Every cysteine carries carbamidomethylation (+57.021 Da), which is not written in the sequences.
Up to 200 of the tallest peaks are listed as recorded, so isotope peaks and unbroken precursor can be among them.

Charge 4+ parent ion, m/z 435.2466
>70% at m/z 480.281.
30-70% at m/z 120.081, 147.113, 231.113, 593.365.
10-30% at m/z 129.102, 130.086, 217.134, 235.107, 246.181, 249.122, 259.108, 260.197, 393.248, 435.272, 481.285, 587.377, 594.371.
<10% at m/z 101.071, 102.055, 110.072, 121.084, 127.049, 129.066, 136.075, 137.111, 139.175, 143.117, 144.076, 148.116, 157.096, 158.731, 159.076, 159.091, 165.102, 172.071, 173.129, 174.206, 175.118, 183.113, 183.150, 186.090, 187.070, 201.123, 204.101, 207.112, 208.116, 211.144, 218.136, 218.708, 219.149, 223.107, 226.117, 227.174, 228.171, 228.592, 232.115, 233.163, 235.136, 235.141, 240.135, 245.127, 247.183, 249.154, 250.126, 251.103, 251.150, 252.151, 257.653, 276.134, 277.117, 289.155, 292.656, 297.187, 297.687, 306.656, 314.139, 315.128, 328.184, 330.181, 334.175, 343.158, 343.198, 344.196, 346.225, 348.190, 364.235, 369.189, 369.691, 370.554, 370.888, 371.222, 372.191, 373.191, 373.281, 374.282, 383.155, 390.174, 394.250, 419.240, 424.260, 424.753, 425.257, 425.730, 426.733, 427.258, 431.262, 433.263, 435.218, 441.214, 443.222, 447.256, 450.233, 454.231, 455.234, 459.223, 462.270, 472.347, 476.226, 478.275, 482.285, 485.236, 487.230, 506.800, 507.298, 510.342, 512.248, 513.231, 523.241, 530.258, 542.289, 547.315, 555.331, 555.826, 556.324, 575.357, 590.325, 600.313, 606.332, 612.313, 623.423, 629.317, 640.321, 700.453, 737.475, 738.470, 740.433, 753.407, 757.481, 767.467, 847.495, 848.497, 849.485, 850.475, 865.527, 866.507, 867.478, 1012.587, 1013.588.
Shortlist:
1) VKDAQSPFQNLHLLK (near certain)
Molecular formula: C79H128N22O22
Precursor mass error: -0.0 ppm
Bonds covered: 12 of 14
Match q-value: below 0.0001
Protein: CD180 antigen (Cd180, Q62192)
Taxon: Mus musculus
Matched peaks: [(101.071, "Imm-Q"), (110.072, "Imm-H"), (120.081, "Imm-F"), (121.084, "Imm-F+i"), (129.102, "y(1)-H2O"), (130.086, "y(1)-NH3"), (147.113, "y(1)"), (148.116, "y(1)+i"), (211.144, "b(2)-NH3"), (228.171, "b(2)"), (260.197, "y(2)"), (306.656, "b(6)-NH3²⁺"), (315.128, "DAQ internal"), (343.198, "b(3)"), (364.235, "LHL internal"), (370.554, "y(9)³⁺"), (370.888, "y(9)³⁺+i"), (371.222, "y(9)³⁺+2i"), (373.281, "y(3)"), (374.282, "y(3)+i"), (390.174, "FQN internal"), (424.753, "y(7)-NH3²⁺"), (425.257, "y(7)-NH3²⁺+i"), (433.263, "y(7)²⁺"), (443.222, "KDAQ internal"), (478.275, "NLHL internal"), (487.230, "PFQN internal"), (506.800, "y(8)²⁺"), (507.298, "y(8)²⁺+i"), (510.342, "y(4)"), (542.289, "b(5)"), (555.331, "y(9)²⁺"), (590.325, "y(10)-NH3²⁺"), (600.313, "PFQNL internal"), (623.423, "y(5)"), (629.317, "b(6)"), (737.475, "y(6)"), (848.497, "y(7)-NH3"), (865.527, "y(7)"), (1012.587, "y(8)"), (1013.588, "y(8)+i")]
Apparently also in the isolation window: EFISFVK (2+, m/z 435.24): y(2) 246.181, b(2) 277.117, y(3) 393.248, y(4) 480.281, y(5) 593.365, y(6) 740.433

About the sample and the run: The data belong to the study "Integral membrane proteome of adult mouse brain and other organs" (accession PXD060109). Organism of origin: Mus musculus. The sample: genotype: wild type; material: spleen; extract: integral membrane fraction (carbonate-extracted); time: adult. Protein digestion was performed with trypsin.